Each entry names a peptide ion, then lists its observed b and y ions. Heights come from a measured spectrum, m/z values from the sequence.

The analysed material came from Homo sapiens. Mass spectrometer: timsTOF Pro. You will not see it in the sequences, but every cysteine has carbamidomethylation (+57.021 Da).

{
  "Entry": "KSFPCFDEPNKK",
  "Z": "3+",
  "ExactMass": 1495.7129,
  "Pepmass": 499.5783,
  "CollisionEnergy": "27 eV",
  "x": [882.38,877.44,767.35,730.37,641.30,620.29,615.35,567.77,486.30,460.26,389.25,363.20],
  "abundance": [0.556,0.239,0.303,0.359,0.549,0.831,0.437,0.634,0.866,1.000,0.916,0.570],
  "label": ["b7","y7","b6","y6","y10 2+","b5","y5","y9 2+","y4","b4","y3","b3"]
}

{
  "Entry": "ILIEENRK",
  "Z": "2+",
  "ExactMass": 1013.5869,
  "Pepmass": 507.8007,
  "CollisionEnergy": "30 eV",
  "x": [901.51,868.49,788.43,675.34,546.30,469.30,417.26],
  "abundance": [0.455,0.360,1.000,0.753,0.731,0.451,0.236],
  "label": ["y7","b7","y6","y5","y4","b4","y3"]
}

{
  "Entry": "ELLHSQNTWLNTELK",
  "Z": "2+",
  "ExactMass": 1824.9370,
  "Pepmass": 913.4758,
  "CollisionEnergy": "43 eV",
  "x": [1566.75,1336.66,1333.67,1222.62,1109.54,923.46,822.41,717.41,604.33,580.31,493.28,490.29],
  "abundance": [0.312,0.305,0.513,0.377,0.149,0.578,0.227,0.520,0.416,0.344,1.000,0.493],
  "label": ["b13","b11","y11","b10","b9","b8","b7","y6","y5","b5","b4","y4"]
}

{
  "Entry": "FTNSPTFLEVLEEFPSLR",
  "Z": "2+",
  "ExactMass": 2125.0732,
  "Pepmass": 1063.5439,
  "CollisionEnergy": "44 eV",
  "x": [1378.69,1249.65,1218.64,1136.56,1089.59,990.53,908.45,877.44,795.37,748.40,648.30,619.36,472.29,450.20,375.24,249.12],
  "abundance": [0.805,0.551,0.517,0.441,0.424,0.551,0.313,1.000,0.796,0.704,0.093,0.780,0.746,0.627,0.856,0.856],
  "label": ["b12","b11","y10","b10","y9","y8","b8","y7","b7","y6","b6","y5","y4","b4","y3","b2"]
}

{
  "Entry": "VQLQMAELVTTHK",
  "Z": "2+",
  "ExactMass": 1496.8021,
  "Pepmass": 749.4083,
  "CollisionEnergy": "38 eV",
  "x": [1270.68,1157.60,1029.54,898.50,827.46,698.42,671.35,585.34,486.27,469.28,284.17,228.13],
  "abundance": [0.301,0.235,0.279,0.415,0.568,0.312,0.377,0.251,0.399,0.454,0.514,1.000],
  "label": ["y11","y10","y9","y8","y7","y6","b6","y5","y4","b4","y2","b2"]
}

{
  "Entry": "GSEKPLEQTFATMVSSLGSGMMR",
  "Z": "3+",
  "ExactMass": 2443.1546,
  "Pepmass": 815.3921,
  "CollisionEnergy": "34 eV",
  "x": [1289.64,1256.58,1188.59,1155.53,1024.49,973.46,970.48,932.46,925.42,869.44,852.40,838.39,803.89,760.38,751.36,741.38,710.84,664.31,645.32,638.27,612.34,594.80,581.25,578.27,494.22,437.20],
  "abundance": [0.140,0.233,0.247,0.467,0.667,0.280,0.560,0.353,0.507,0.427,0.140,0.927,0.460,0.987,0.653,0.480,0.660,0.567,0.586,1.000,0.567,0.973,0.553,0.993,0.513,0.413],
  "label": ["b12","y12","b11","y11","y10","y18 2+","b9","b18 2+","y9","b8","y16 2+","y8","b15 2+","b14 2+","y7","b7","b13 2+","y13 2+","b12 2+","y6","b6","b11 2+","y5","y11 2+","y4","y3"]
}

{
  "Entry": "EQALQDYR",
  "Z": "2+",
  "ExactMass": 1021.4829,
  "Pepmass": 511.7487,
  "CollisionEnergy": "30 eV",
  "x": [765.39,694.35,581.27,453.21,338.18],
  "abundance": [1.000,0.626,0.722,0.904,0.870],
  "label": ["y6","y5","y4","y3","y2"]
}

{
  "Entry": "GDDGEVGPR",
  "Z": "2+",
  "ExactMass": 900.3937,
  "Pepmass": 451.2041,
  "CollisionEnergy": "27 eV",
  "x": [729.35,614.33,557.30,474.15,428.26,329.19,288.08],
  "abundance": [0.830,0.540,0.580,0.585,1.000,0.590,0.295],
  "label": ["y7","y6","y5","b5","y4","y3","b3"]
}

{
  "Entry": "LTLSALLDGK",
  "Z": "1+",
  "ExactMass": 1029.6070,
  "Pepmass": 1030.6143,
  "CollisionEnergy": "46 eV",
  "x": [917.53,827.49,703.40,616.37,599.38,545.33,486.29,432.25],
  "abundance": [0.506,0.416,0.559,0.390,1.000,0.649,0.377,0.266],
  "label": ["y9","b8","y7","y6","b6","y5","b5","y4"]
}

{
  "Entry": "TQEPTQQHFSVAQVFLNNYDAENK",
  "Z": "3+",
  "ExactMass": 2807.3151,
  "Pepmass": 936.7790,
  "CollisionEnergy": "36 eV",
  "x": [1581.77,1331.61,1326.63,1290.11,1283.60,1227.56,1225.59,1174.55,1097.50,1080.50,1062.51,1035.51,978.48,967.41,950.43,921.46,864.92,856.42,853.37,813.37,791.39,741.85,739.33,727.85,685.32,677.82,663.82,642.30,614.29,576.26,549.25,461.24,456.21,390.20,359.16,261.16,230.11],
  "abundance": [0.251,0.512,0.354,0.358,0.209,0.623,0.433,0.442,0.372,0.512,0.451,0.237,0.349,0.219,0.316,0.326,0.451,0.414,0.330,0.102,0.460,0.693,0.530,0.042,0.405,0.674,0.442,0.465,0.344,0.423,0.405,0.381,1.000,0.335,0.665,0.354,0.535],
  "label": ["b14","b23 2+","y11","y22 2+","b11","y10","y21 2+","b20 2+","b9","y9","y18 2+","b18 2+","b17 2+","y8","b8","b16 2+","b15 2+","y15 2+","y7","b7","b14 2+","b13 2+","y6","y12 2+","b6","b12 2+","y11 2+","b11 2+","y10 2+","y5","b9 2+","y4","b4","y3","b3","y2","b2"]
}

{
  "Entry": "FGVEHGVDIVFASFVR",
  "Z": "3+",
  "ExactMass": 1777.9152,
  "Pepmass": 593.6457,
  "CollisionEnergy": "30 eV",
  "x": [1053.57,1053.54,954.47,841.38,816.43,726.39,726.36,627.29,600.81,579.32,570.27,527.27,508.29,421.20,274.19],
  "abundance": [0.681,0.775,0.444,0.367,0.757,0.888,0.473,0.349,0.142,0.284,0.550,1.000,0.681,0.550,0.663],
  "label": ["y9","b10","b9","b8","y15 2+","y6","b7","b6","b11 2+","y5","b5","b10 2+","y4","b8 2+","y2"]
}

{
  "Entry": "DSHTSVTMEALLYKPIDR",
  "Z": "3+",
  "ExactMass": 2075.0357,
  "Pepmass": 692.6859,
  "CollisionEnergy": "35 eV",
  "x": [1348.73,1172.53,1088.65,1059.44,1017.61,988.40,904.53,859.36,791.44,728.32,725.39,628.38,627.27,530.22,509.31,500.28,494.71,441.17,340.13],
  "abundance": [0.354,0.280,0.274,0.571,0.314,0.600,0.486,0.520,0.960,0.606,0.668,0.749,0.383,0.703,0.800,0.377,0.760,1.000,0.360],
  "label": ["y11","b11","y9","b10","y8","b9","y7","b8","y6","b7","y12 2+","y5","b6","b10 2+","y8 2+","y4","b9 2+","b4","b3"]
}

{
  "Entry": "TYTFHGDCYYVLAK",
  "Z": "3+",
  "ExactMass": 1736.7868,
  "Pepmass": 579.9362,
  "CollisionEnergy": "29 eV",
  "x": [1407.57,1372.64,1308.50,1225.57,1145.44,1088.51,1031.49,982.37,916.46,822.34,818.88,756.43,737.35,707.31,686.82,613.29,593.37,430.30,411.67,366.17,331.23,265.12,218.15],
  "abundance": [0.052,0.102,0.147,0.182,0.398,0.261,0.090,0.127,0.157,0.303,0.266,0.256,1.000,0.281,0.259,0.575,0.281,0.667,0.303,0.438,0.353,0.351,0.323],
  "label": ["b11","y11","b10","y10","b9","y9","y8","b8","y7","b7","y13 2+","y6","y12 2+","b6","y11 2+","y10 2+","y5","y4","b7 2+","b3","y3","b2","y2"]
}

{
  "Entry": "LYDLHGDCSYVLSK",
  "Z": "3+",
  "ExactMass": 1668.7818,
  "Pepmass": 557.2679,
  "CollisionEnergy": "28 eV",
  "x": [1323.57,1278.61,1165.53,1061.44,1028.47,971.45,856.42,814.37,778.86,699.35,697.32,639.81,609.36,583.27,487.71,486.23,446.30,347.23,277.15,234.14],
  "abundance": [0.035,0.232,0.350,0.232,0.323,0.276,0.260,0.098,0.673,0.098,0.729,0.472,0.409,1.000,0.433,0.094,0.260,0.586,0.465,0.540],
  "label": ["b11","y11","y10","b9","y9","y8","y7","b7","y13 2+","b6","y12 2+","y11 2+","y5","y10 2+","b8 2+","y8 2+","y4","y3","b2","y2"]
}